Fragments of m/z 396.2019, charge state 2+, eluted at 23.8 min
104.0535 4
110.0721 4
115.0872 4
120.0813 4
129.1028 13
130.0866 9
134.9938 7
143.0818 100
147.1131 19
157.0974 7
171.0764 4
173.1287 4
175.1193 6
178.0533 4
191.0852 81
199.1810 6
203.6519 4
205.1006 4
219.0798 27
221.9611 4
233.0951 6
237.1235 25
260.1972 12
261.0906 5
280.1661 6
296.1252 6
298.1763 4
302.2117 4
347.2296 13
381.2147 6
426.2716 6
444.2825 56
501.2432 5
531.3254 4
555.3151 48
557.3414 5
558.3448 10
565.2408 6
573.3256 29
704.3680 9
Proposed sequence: SMEPSLK
Match probability: 0.99
Also possible: n/a
Chemical formula: C33H58N8O12S; Monoisotopic mass: 790.3895 Da; Precursor error: -0.3 ppm; Taxon: Homo sapiens; Neutral mass: 790.389 Da; Order not fixed by the main ion series: none
Ions assigned:
191.0852: a2
444.2825: y4
555.3151: y5-H2O
573.3256: y5
219.0798: b2
147.1131: y1
129.1028: y1-H2O
347.2296: y3
260.1972: y2
130.0866: y1-NH3
704.3680: y6
426.2716: y4-H2O
233.0951: internal-ME-CO
280.1661: internal-PSL-H2O
261.0906: internal-ME
104.0535: immonium M
298.1763: internal-PSL

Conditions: Derived from Homo sapiens. Recorded for this sample: strain: NB4; material: cells; genotype: BirA* ligase only (control); extract: neutravidin pulldown of biotinylated proteins; method: BioID, label-free DDA, Q Exactive HF-X. The digest was prepared with trypsin. Spectra were acquired by HCD fragmentation.